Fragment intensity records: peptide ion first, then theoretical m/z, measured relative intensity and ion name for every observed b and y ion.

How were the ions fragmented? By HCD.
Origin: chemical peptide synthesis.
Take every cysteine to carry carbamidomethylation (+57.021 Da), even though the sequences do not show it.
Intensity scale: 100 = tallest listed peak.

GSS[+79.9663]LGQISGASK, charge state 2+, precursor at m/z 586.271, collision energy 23
145.061/4.0 <b2>
147.113/5.0 <y1>
234.145/15.0 <y2>
305.182/4.0 <y3>
312.059/13.0 <b3>
345.693/4.0 <y7(2+)>
362.203/17.0 <y4>
374.203/2.0 <y8(2+)>
425.143/2.0 <b4>
430.745/2.0 <y9(2+)>
449.235/52.0 <y5>
482.165/3.0 <b5>
514.245/6.0 <y10(2+)>
557.761/2.0 <y11(2+)>
562.320/33.0 <y6>
610.223/5.0 <b6>
690.378/31.0 <y7>
723.307/6.0 <b7>
747.400/100.0 <y8>
810.339/2.0 <b8>
860.484/17.0 <y9>
938.398/3.0 <b10>
1025.430/1.0 <b11>
1027.482/4.0 <y10>

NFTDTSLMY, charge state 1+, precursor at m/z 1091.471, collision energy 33
182.081/2.0 <y1>
262.119/100.0 <b2>
313.122/18.0 <y2>
363.166/35.0 <b3>
426.206/2.0 <y3>
478.193/30.0 <b4>
513.238/2.0 <y4>
579.241/20.0 <b5>
614.285/4.0 <y5>
666.273/14.0 <b6>
779.357/8.0 <b7>
910.398/2.0 <b8>

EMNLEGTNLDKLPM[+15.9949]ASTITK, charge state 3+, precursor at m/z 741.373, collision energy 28
147.113/41.7 <y1>
248.160/8.3 <y2>
261.090/50.0 <b2>
375.133/75.0 <b3>
432.728/27.8 <y8(2+)>
462.292/36.1 <y4>
488.217/11.1 <b4>
549.324/13.9 <y5>
610.831/50.0 <y11(2+)>
620.361/30.6 <y6>
623.293/25.0 <b11(2+)>
667.373/11.1 <y12(2+)>
674.281/11.1 <b6>
724.395/25.0 <y13(2+)>
728.361/30.6 <b13(2+)>
767.397/38.9 <y7>
774.919/33.3 <y14(2+)>
801.879/36.1 <b14(2+)>
803.429/75.0 <y15(2+)>
864.450/100.0 <y8>
867.951/97.2 <y16(2+)>
880.913/11.1 <b16(2+)>
924.493/19.4 <y17(2+)>
977.534/50.0 <y9>
981.514/75.0 <y18(2+)>
987.979/27.8 <b18(2+)>
1002.456/33.3 <b9>
1047.035/25.0 <y19(2+)>
1117.483/11.1 <b10>
1220.656/2.8 <y11>